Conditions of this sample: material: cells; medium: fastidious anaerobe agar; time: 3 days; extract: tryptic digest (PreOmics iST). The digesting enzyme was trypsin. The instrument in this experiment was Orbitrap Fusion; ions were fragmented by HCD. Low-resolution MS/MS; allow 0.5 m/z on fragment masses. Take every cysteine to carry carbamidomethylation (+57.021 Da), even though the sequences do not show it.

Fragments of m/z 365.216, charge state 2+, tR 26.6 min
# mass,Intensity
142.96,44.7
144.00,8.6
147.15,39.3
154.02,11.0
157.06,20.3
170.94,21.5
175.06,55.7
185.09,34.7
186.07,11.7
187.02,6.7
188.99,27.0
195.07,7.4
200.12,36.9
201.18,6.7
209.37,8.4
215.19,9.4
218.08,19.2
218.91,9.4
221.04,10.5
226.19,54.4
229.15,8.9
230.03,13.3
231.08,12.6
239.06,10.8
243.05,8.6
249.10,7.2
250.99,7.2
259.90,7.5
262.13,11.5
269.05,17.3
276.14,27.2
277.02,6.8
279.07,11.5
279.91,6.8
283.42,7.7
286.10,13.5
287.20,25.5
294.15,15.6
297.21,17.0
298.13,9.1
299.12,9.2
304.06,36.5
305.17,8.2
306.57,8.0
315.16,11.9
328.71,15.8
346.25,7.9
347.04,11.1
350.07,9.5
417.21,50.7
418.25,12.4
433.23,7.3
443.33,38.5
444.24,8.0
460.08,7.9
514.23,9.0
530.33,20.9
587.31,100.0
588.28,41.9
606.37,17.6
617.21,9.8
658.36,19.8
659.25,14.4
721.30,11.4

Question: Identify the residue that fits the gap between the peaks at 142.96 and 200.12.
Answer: Spacing 57.16 -> glycine (G), residue mass 57.02.

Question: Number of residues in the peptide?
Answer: 7 residues long.

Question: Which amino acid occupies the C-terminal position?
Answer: Residue: arginine (R).

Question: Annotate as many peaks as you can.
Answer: y1 +R (175.06), y2 +E (304.06), y3 +I (417.21), y4 +I (530.33), y5 +G (587.31), y5^2 (294.15), y6 +A (658.36), b2 +AA (142.96), b3 +G (200.12), y1-H2O (157.06), y2-H2O (286.10), y3+i (418.25), y5+i (588.28)

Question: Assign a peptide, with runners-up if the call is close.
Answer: AAGIIER, probability 99%

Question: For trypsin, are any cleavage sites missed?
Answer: The peptide contains none.

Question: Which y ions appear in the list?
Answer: y1, y2, y3, y4, y5 and y6.

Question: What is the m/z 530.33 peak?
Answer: m/z: 530.33 | Ion: y4 | Description: the last 4 residues (IIER), charge 1+